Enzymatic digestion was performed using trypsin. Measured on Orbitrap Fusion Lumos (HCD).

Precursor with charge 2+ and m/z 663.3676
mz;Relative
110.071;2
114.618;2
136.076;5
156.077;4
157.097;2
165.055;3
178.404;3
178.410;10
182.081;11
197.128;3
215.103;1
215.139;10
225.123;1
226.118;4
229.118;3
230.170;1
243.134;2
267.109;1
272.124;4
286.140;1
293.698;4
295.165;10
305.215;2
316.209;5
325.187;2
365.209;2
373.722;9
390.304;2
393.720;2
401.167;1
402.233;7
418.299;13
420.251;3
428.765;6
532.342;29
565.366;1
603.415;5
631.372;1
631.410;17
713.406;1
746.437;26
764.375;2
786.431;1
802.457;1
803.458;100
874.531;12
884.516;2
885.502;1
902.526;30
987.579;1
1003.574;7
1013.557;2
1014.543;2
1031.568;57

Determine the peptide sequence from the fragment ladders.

The precursor, m/z 663.3676 with charge state 2+, has neutral mass 1324.721 Da.

b series, read from the N-terminus, starting from a proton (1.007):
b1 418.299: +417.292 = L/I with the terminal +304.21
b2 532.342: +114.043 = N
b3 631.410: +99.068 = V
b4 746.437: +115.027 = D
b5 803.458: +57.021 = G
b6 902.526: +99.068 = V
b7 1031.568: +129.042 = E
What is left from the last b ion to MH+ less water: 276.15 = tentatively L/I + Y, order unknown

Sequence with mass gaps: (tmtpro)-LNVDGVE[276.15]. Any L could be I.

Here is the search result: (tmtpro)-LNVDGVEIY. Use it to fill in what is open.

Gap 276.15 -> IY (276.147)
Whole peptide: calculated 1324.720 Da, measured 1324.721.

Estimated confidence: near certain, 99%
Peak identities:
Imm-Y	136.076
internal GV	157.097
y1	182.081
internal VD	215.103
internal EI-CO	215.139
internal EI-H2O	225.123
internal VE	229.118
internal EI	243.134
internal VDG	272.124
internal GVE	286.140
y2	295.165
tag ion	305.215
a1	390.304
internal DGVE	401.167
b1	418.299
b2	532.342
a3	603.415
b3	631.410
b4	746.437
b5-NH3	786.431
b5	803.458
a6	874.531
b6-H2O	884.516
b6-NH3	885.502
b6	902.526
a7	1003.574
b7-H2O	1013.557
b7-NH3	1014.543
b7	1031.568